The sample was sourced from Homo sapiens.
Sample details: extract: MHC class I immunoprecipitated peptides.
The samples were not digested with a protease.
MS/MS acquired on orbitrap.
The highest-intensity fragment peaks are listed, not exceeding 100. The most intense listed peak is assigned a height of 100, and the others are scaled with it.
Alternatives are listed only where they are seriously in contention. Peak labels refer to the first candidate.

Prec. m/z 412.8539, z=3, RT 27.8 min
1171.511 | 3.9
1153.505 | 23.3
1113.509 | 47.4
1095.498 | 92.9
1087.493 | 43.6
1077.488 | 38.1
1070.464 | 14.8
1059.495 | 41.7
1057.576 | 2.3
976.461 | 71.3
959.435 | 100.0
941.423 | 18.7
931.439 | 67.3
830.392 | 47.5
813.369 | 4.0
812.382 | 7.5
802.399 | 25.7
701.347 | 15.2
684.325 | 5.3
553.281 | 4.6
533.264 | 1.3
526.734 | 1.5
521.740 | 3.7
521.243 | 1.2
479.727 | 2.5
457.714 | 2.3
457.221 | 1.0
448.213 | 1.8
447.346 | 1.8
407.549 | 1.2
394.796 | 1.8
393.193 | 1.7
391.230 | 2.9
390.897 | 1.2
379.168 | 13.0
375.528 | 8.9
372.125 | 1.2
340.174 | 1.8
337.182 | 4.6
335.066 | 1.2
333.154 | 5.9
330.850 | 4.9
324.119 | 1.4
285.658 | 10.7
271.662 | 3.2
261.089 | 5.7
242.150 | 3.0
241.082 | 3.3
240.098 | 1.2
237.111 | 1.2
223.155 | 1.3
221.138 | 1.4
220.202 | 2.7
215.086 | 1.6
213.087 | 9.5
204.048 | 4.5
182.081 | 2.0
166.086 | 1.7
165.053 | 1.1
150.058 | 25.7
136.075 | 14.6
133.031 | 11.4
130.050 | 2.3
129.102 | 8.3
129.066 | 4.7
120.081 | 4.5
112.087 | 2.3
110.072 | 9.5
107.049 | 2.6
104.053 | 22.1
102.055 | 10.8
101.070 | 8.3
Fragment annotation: 150.058 y1, 221.138 b3²⁺, 285.658 b4²⁺, 701.347 b5, 830.392 b6, 959.435 b7, 1087.493 b8, 261.089 y2-NH3, 553.281 b4-NH3, 684.325 b5-NH3, 812.382 b6-H2O, 813.369 b6-NH3, 941.423 b7-H2O, 1070.464 b8-NH3, 802.399 a6, 931.439 a7, 1059.495 a8, 101.070 immonium Q, 102.055 immonium E, 104.053 immonium M, 112.087 immonium R-NH3
Hits:
1. RQREMEEQM | high, 99%
Bond coverage: 6 of 8 | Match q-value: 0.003 | Protein's organism: Homo sapiens | Order not shown by the fragments: R1-R3